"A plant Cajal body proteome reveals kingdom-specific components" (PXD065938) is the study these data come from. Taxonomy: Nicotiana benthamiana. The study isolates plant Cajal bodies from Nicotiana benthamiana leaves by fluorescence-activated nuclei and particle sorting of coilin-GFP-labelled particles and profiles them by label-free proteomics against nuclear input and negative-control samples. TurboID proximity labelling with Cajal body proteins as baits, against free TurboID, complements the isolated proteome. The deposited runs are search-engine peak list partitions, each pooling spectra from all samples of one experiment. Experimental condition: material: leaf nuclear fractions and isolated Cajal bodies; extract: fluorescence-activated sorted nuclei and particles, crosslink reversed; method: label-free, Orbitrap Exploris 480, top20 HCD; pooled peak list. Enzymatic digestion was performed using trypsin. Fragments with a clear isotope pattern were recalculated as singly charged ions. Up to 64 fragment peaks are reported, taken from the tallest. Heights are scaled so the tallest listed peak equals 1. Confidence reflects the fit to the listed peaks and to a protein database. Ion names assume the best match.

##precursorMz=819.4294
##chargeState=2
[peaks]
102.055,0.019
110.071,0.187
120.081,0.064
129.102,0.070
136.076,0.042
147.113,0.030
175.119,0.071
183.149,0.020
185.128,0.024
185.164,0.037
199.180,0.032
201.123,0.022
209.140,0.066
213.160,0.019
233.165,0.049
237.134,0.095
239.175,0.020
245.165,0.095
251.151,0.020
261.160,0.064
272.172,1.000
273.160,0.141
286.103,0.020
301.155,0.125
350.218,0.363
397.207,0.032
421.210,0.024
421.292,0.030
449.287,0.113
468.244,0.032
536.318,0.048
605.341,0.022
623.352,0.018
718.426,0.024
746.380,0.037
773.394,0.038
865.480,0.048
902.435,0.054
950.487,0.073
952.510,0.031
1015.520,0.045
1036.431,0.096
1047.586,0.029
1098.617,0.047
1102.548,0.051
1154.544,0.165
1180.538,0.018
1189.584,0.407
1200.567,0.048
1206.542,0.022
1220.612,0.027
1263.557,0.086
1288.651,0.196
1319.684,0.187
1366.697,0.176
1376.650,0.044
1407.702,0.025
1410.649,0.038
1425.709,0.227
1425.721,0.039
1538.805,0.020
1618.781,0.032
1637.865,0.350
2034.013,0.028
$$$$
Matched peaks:
y(1) 175.12
y(2) 272.17
y(6) 773.39
y(7) 902.44
y(8) 1015.52
y(9) 1102.55
y(10) 1189.58
y(11) 1288.65
y(12) 1425.71
y(13) 1538.81
b(2) 213.16
b(3) 350.22
b(4) 449.29
b(5) 536.32
b(6) 623.35
b(8) 865.48
b(9) 952.51
b(12) 1366.70
y(12)-H2O 1407.70
b(6)-H2O 605.34
b(7)-H2O 718.43
b(10)-H2O 1047.59
a(2) 185.16
a(4) 421.29
parent 1637.87
int(SL) 201.12
int(HV-CO) 209.14
int(HV) 237.13
int(IH) 251.15
Imm-E 102.06
Imm-H 110.07
Candidates: {"VIHVSSLESLWDPR": "90%"}
Modified residues: none; Chemical formula: C74H116N20O22; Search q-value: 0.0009; Protein match: KH domain-containing protein At4g18375-like (LOC107793851, A0A1S4A5D1); Protein positions: 362-375; Order not shown by the fragments: L10-D12